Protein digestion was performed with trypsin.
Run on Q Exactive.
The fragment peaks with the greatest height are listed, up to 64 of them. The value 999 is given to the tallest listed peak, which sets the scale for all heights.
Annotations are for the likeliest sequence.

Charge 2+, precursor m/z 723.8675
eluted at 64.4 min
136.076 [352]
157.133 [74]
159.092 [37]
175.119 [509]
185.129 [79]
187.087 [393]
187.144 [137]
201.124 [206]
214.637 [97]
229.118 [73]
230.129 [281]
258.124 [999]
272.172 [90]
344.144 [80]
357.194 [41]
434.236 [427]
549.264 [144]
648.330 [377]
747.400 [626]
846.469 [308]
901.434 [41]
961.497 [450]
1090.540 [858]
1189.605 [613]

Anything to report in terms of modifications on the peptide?
No reportable modification.

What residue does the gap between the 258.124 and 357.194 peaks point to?
The spacing comes out at 99.070. That corresponds to valine (V), residue mass 99.068.

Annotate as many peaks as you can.
mz,ion
175.119,y1 +R
434.236,y4 +SAT
549.264,y5 +D
648.330,y6 +V
747.400,y7 +V
846.469,y8 +V
961.497,y9 +D
1090.540,y10 +E
1189.605,y11 +V
258.124,b2 +AW
357.194,b3 +V
230.129,a2
201.124,internal VE-CO
229.118,internal VE
344.144,internal VED
159.092,W immonium

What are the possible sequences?
#1 AWVEDVVVDSATR, probability 99%

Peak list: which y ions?
y1, y4, y5, y6, y7, y8, y9, y10 and y11.

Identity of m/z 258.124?
The peak at m/z 258.124 comes from b2, that is, the first 2 residues (AW), charge 1+.

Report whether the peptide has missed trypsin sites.
Zero missed sites.

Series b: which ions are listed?
b2 and b3.